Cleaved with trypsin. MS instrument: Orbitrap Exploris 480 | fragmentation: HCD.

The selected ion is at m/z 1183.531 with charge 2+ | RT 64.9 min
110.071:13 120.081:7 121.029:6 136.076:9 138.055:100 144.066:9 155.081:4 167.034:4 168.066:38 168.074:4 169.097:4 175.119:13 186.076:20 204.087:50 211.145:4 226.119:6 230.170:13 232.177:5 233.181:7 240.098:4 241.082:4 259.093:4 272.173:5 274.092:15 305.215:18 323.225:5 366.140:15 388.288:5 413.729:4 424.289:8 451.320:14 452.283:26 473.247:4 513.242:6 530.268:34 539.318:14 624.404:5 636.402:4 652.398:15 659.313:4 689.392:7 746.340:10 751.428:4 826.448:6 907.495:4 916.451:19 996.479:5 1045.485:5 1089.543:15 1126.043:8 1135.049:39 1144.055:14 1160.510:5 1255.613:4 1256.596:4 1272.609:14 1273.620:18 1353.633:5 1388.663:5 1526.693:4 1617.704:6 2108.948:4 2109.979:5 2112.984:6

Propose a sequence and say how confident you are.
(+304.21)-FSLC(+57.02)S(+79.97)DNLEGISEGPSNR
How sure: near certain, 99%

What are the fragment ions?
y5 = 530.268 | b1 = 452.283 | y9 = 916.451 | tag ion = 305.215 | y12 iso1 = 1273.620 | b3 = 652.398 | b2 = 539.318 | y12 = 1272.609 | y1 = 175.119 | y7 = 746.340 | a1 = 424.289 | immonium F = 120.081 | y5-NH3 = 513.242 | b6-H3PO4 = 996.479 | a3 = 624.404 | y10 = 1045.485 | y12-NH3 = 1255.613 | y6 = 659.313 | y4 = 473.247